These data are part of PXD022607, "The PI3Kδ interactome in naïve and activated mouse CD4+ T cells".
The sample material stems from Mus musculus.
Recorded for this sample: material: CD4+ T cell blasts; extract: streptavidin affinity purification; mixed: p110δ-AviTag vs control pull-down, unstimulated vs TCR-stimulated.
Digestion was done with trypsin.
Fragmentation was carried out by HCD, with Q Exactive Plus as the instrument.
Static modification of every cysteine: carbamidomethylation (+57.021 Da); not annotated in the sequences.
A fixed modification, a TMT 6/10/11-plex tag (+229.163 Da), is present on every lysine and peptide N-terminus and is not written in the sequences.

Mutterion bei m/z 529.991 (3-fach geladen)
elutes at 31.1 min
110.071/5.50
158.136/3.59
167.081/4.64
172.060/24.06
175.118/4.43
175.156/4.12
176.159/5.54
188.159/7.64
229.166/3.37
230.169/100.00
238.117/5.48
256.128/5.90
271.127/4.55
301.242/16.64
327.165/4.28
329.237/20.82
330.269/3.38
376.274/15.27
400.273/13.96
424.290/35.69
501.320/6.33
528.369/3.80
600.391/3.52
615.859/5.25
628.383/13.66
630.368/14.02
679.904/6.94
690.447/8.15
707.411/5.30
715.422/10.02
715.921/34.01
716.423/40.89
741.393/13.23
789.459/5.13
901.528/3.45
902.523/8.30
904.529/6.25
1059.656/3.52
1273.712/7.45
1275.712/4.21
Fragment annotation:
whole tag 230.169
a1 301.242
b1 329.237
y1 376.274
b2 400.273
y3++ 424.290
a3 501.320
y7++ 630.368
b5 741.393
y5 1059.656
Peptide: VAEPDNKK, secure, 99%
Mods: only the fixed ones
Theoretical neutral mass: 1586.9600 Da
Intensity explained: 49%
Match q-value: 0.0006
Protein's organism: Mus musculus
Neutral mass: 1586.951 Da